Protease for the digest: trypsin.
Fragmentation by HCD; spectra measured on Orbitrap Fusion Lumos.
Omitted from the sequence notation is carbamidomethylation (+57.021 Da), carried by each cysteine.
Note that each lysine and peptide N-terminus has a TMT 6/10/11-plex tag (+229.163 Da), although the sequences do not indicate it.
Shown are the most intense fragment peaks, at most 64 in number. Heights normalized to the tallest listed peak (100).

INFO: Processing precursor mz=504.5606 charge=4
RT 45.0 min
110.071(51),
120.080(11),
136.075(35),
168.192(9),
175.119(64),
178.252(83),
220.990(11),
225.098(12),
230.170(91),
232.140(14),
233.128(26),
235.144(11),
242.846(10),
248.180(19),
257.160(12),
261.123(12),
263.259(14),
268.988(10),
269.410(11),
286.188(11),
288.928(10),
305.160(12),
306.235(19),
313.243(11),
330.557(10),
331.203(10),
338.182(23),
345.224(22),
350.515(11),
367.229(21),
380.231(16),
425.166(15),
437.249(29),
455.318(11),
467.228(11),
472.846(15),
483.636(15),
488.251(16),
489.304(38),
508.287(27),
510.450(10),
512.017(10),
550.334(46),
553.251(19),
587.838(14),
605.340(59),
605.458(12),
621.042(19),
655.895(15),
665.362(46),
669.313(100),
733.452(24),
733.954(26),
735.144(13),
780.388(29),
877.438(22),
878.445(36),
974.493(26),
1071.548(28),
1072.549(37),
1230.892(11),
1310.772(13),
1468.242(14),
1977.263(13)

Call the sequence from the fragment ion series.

The neutral mass of the precursor (m/z 504.5606, 4+) is 2014.213 Da.

Reading the y ions from the C-terminus, with water plus a proton (19.018) as the start:
y1 175.119: +156.101 = R
y3 437.249: +262.130 = a mass that would fit V + Y
y4 550.334: +113.085 = L/I
y5 665.362: +115.028 = D
y6 780.388: +115.026 = D
y7 877.438: +97.050 = P
y8 974.493: +97.055 = P
y9 1071.548: +97.055 = P
Last y ion to whole peptide (MH+): 943.67 = a mass that would fit K(+229.16) + K(+229.16), after taking off the terminal +229.16

Reading, N- to C-terminus: (943.67 Da)PPPDDL(262.130 Da)R (unresolved stretches are given as masses). Read L as L or I.

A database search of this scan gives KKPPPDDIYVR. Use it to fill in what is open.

The gap of 943.67 is [TMT6plex]-K[TMT6plex]K[TMT6plex], calculated 943.679.
The gap of 262.130 is YV, calculated 262.132.
Its calculated mass is 2014.218 Da, and the precursor gives 2014.213.

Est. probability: 0.99
Annotation: 175.12 y1, 437.25 y3, 550.33 y4, 665.36 y5, 780.39 y6, 877.44 y7, 974.49 y8, 1071.55 y9, 472.85 b2^2, 733.45 b7^2, 489.30 b7^3, 257.16 y2-17, 425.17 internal PPDD, 136.08 immonium Y, 230.17 whole tag, 733.95 b7^2 iso1